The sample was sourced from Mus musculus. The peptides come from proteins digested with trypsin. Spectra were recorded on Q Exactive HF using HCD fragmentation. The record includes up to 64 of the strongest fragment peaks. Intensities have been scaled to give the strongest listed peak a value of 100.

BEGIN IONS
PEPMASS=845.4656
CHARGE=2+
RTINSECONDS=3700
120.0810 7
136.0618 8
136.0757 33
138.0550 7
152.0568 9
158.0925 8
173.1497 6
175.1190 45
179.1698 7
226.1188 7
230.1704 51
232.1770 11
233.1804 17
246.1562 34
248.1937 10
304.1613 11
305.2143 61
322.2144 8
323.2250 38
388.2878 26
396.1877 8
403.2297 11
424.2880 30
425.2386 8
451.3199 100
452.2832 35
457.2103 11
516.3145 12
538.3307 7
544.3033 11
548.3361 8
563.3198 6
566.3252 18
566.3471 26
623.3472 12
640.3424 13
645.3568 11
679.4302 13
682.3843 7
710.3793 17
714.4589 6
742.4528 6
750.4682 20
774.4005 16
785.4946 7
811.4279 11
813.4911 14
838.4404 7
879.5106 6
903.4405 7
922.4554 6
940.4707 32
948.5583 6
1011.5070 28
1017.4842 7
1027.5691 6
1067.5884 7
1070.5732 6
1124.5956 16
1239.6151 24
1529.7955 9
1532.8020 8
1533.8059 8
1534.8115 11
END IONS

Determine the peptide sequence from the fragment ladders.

With m/z 845.4656 and charge 2+, the precursor has a neutral mass of 1688.917 Da.

Reading the y ions from the C-terminus, with water plus a proton (19.018) as the start:
y1 451.3199: +432.3021 = K(+304.21)
y2 566.3471: +115.0272 = D
y3 679.4302: +113.0831 = L/I
y4 750.4682: +71.0380 = A
y5 879.5106: +129.0424 = E
y7 1067.5884: +188.0778 = possibly G + M, or S + T
Gap between the last y ion and the whole peptide (MH+): 622.34 = an open gap

b series, read from the N-terminus, starting from a proton (1.007):
b1 452.2832: +451.2759 = F with the terminal +304.21
b2 566.3252: +114.0420 = N
b3 623.3472: +57.0220 = G
b4 710.3793: +87.0321 = S
b5 811.4279: +101.0486 = T
b6 940.4707: +129.0428 = E
b7 1011.5070: +71.0363 = A
b8 1124.5956: +113.0886 = L/I
b9 1239.6151: +115.0195 = D
Delta mass, final b ion to full peptide (MH+ minus water): 432.30 = K(+304.21)

The sequence assigned to this spectrum is [+304.2071]-FNGSTEALDK[+304.2071], and its computed mass is 1688.923 Da. These steps cannot tell L from I.

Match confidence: fairly high
Interpreted peaks:
immonium F: 120.0810
intact tag: 305.2143
a(1): 424.2880
y(1): 451.3199
b(1): 452.2832
a(2): 538.3307
y(2)-H2O: 548.3361
b(2): 566.3252
y(2): 566.3471
b(3): 623.3472
y(3): 679.4302
a(4): 682.3843
b(4): 710.3793
y(4): 750.4682
b(5): 811.4279
y(5): 879.5106
b(6)-H2O: 922.4554
b(6): 940.4707
b(7): 1011.5070
y(7): 1067.5884
b(8): 1124.5956
b(9): 1239.6151